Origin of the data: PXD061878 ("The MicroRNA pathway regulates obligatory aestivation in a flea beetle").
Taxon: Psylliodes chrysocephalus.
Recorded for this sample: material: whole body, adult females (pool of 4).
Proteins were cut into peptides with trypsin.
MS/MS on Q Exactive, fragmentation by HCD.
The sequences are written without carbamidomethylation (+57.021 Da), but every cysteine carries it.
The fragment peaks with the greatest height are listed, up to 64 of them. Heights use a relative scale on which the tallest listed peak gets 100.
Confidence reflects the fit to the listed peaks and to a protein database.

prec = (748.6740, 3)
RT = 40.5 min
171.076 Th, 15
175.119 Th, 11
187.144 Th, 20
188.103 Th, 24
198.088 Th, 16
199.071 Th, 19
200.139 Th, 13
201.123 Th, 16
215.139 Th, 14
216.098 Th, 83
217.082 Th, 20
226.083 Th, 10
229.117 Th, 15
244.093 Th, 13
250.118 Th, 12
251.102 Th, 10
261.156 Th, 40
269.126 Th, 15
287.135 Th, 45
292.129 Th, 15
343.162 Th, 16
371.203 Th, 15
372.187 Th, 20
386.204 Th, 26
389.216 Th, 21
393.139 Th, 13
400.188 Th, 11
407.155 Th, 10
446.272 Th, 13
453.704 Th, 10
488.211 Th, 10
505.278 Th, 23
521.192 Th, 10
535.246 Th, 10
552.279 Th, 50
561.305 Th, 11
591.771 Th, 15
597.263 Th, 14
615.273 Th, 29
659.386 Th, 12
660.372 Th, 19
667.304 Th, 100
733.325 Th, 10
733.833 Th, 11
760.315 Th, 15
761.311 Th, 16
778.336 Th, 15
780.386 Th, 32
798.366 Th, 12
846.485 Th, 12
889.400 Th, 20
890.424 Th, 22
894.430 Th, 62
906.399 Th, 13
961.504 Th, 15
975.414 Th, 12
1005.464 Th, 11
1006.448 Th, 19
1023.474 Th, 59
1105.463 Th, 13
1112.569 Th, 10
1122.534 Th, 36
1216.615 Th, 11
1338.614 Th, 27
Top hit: NTAVNDYQSEVENLDYQNK
Estimated probability: 0.50
Could also be: NTAVNDYQSEVENIDYQNK, 0.50
The I/L forms fit the peaks equally well.
Fragment annotation, taking the likeliest candidate: y5 at 667.30; b2 at 216.10; y7 at 894.43; y8 at 1023.47; y4 at 552.28; b3 at 287.14; y2 at 261.16; y9 at 1122.53; y6 at 780.39; b6 at 615.27; y11 at 1338.61; b4 at 386.20; a2 at 188.10; y3 at 389.22; internal SE at 217.08; y3-17 at 372.19; y8-17 at 1006.45; b2-17 at 199.07; internal EV-28 at 201.12; b7-17 at 761.31; b2-18 at 198.09; internal VEN at 343.16; internal YQ at 292.13; y3-18 at 371.20; b3-18 at 269.13; b7 at 778.34; internal EV at 229.12; b6-18 at 597.26; internal NDY at 393.14; internal EN at 244.09; b8 at 906.40; b9-18 at 975.41; y8-18 at 1005.46; internal EN-18 at 226.08; internal DYQ at 407.16; y4-17 at 535.25